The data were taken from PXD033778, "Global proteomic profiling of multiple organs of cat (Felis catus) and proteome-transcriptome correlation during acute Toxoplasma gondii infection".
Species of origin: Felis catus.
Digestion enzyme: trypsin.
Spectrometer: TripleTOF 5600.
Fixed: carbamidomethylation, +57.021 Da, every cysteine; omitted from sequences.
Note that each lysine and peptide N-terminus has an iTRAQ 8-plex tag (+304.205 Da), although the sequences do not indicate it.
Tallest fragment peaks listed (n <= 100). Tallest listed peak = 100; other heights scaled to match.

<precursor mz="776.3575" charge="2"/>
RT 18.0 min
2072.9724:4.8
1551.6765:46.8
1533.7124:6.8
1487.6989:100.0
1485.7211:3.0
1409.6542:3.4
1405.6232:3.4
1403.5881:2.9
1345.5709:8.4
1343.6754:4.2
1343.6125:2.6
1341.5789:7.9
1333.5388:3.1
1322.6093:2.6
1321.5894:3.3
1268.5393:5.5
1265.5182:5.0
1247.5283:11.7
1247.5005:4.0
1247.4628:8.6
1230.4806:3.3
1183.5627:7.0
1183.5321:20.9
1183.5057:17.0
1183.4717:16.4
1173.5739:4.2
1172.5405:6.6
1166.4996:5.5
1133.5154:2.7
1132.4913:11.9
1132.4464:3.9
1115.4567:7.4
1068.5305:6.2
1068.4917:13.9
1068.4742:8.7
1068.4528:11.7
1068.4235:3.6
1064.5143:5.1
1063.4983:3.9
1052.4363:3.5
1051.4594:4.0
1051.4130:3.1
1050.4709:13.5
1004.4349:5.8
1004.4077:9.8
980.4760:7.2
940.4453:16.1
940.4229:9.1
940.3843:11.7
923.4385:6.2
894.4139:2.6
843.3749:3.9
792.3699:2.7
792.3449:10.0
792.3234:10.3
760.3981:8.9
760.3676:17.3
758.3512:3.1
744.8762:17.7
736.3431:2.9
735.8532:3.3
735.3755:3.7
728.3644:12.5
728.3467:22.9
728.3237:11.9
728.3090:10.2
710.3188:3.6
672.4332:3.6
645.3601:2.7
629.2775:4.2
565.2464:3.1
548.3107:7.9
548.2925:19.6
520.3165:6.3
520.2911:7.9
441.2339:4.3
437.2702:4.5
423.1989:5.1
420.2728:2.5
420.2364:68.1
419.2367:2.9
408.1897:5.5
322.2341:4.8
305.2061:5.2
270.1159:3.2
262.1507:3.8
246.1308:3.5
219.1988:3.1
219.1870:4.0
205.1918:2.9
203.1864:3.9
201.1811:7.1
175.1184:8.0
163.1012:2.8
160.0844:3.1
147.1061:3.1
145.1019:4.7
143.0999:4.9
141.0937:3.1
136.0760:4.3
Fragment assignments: y1 +R at 175.1184, y2 +S at 262.1507, y5 +GM(ox)Y at 629.2775, y6 +Y at 792.3449, y8 +PD at 1004.4077, y9 +Q at 1132.4913, b1 +D at 420.2364, b2 +Q at 548.2925, b3 +P at 645.3601, b4 +D at 760.3676, b5 +Y at 923.4385, b6 +G at 980.4760, y3-NH3 at 408.1897, y9-CH4SO at 1068.4742, y9-NH3 at 1115.4567, b7-CH4SO at 1063.4983, immonium Y at 136.0760
Matches:
#1 DQPDYGM(ox)YSR - near certain
PTMs: oxidation on M7
Chemical formula: C59[13C]7H98N17[15N]O23S
Bonds covered: 8 of 9
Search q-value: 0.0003
Protein match: Dedicator of cytokinesis 2 (DOCK2, A0ABI7Z8K3)
Organism: Felis catus
Residues the ladder does not order: M7-Y8